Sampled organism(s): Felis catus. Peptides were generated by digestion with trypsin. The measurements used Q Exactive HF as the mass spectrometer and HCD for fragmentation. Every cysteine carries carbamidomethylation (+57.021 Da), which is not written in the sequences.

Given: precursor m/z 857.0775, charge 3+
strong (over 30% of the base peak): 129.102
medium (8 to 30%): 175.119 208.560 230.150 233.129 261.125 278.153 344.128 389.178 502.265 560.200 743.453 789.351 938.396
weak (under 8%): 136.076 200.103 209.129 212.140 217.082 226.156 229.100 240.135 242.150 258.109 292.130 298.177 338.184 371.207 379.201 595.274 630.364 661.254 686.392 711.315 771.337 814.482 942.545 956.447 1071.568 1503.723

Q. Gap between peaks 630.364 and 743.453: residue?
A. Between the peaks lies a gap of 113.089, matching leucine or isoleucine (L/I), for which the residue mass is 113.084.

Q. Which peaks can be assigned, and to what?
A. 938.396 is y8 | 278.153 is y2 | 389.178 is internal PYQ | 502.265 is internal PYQL | 560.200 is internal PMDSE | 261.125 is y2-NH3 | 344.128 is internal PMD | 743.453 is b6 | 630.364 is b5 | 379.201 is y3 | 814.482 is b7 | 226.156 is b2 | 371.207 is b3-H2O | 136.076 is immonium Y | 1503.723 is b13 | 942.545 is b8 | 209.129 is b2-NH3 | 1071.568 is b9 | 661.254 is internal PMDSET | 595.274 is y5 | 686.392 is internal PYQLIA

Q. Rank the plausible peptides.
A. KPYQLIAQESESEKPMDSETKM
Chance of being right: 0.99

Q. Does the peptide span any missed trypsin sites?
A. The count is 1, after K21.